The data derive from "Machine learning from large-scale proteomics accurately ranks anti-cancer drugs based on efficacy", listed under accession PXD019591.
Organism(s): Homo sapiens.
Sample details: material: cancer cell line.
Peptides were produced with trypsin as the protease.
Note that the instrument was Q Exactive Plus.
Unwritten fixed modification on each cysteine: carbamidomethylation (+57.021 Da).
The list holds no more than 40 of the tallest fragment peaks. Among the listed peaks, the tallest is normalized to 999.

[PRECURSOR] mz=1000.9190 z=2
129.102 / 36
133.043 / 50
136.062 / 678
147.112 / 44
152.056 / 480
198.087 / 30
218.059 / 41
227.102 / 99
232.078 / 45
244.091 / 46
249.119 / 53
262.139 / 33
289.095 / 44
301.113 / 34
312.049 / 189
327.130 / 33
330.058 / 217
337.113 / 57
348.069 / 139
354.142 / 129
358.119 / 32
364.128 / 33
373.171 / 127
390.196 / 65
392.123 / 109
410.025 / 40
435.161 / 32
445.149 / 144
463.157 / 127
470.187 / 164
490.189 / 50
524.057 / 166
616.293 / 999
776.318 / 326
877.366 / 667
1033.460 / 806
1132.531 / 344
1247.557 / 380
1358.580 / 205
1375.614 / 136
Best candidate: SSGCAYQDVGVTCPEQDK [99%]
Elemental formula: C80H125N23O33S2
Precursor error: -0.9 ppm
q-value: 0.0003
Source protein: Myeloperoxidase (MPO, P05164)
Organism: Homo sapiens
Neutral mass: 1999.823 Da
Order taken from the database: S1-C4, G10-V11, P14-E15
Marked peaks:
- y1-H2O, 129.10
- imm. C(cam), 133.04
- y1, 147.11
- int(GC), 218.06
- int(PE), 227.10
- int(QD), 244.09
- y2, 262.14
- int(GCA), 289.10
- a4, 364.13
- y3-NH3, 373.17
- y3, 390.20
- b4, 392.12
- b5-H2O, 445.15
- b5, 463.16
- int(PEQD), 470.19
- y5, 616.29
- y6, 776.32
- y7, 877.37
- y9, 1033.46
- y10, 1132.53
- y11, 1247.56
- y12-NH3, 1358.58
- y12, 1375.61